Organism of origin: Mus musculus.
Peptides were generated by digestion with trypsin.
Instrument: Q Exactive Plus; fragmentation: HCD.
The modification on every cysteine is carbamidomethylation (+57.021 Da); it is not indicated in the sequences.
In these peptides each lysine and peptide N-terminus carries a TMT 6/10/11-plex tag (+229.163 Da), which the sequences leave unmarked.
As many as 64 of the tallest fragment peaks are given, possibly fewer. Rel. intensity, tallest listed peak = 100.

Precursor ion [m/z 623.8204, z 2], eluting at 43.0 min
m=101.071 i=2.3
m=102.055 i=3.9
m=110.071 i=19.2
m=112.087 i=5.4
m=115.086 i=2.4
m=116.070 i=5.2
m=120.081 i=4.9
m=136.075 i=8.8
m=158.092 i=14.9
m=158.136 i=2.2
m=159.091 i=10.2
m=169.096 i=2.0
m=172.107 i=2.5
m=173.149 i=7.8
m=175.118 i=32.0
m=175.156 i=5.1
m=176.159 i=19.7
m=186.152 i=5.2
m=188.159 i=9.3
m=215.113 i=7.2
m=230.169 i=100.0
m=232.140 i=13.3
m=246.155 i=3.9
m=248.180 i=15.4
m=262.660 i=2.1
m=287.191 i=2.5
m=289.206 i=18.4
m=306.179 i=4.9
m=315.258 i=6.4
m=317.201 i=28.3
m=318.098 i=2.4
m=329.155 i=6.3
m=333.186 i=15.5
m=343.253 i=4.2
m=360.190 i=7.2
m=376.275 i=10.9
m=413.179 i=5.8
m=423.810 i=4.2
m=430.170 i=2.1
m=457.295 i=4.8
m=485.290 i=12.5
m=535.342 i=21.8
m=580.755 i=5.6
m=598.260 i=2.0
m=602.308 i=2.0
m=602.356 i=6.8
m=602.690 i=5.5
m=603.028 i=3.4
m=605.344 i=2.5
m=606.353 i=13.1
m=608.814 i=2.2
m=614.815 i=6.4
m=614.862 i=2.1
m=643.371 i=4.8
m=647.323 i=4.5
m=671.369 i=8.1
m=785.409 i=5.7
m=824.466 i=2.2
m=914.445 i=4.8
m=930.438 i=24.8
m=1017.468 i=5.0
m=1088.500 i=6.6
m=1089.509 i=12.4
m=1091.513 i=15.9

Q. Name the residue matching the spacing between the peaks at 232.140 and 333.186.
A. Measured gap 101.046 versus residue mass 101.048: a match to threonine (T).

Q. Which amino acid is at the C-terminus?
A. It is arginine (R).

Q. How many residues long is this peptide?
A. 9 residues in total.

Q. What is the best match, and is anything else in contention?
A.
1. SPAWNETGR [0.99]

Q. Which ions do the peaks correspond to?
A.
imm. E: 102.055
imm. R-17: 112.087
y1-17: 158.092
imm. W: 159.091
y1: 175.118
y2-17: 215.113
intact tag: 230.169
y2: 232.140
a1: 289.206
b1: 317.201
y3: 333.186
int. WNE: 430.170
a3: 457.295
b3: 485.290
int. PAWNE: 598.260
precursor-18(2+): 614.815
a4: 643.371
b4: 671.369
b5: 785.409
b6: 914.445
y8: 930.438

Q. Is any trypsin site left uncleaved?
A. Missed sites: 0.

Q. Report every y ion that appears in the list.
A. y1, y2, y3 and y8.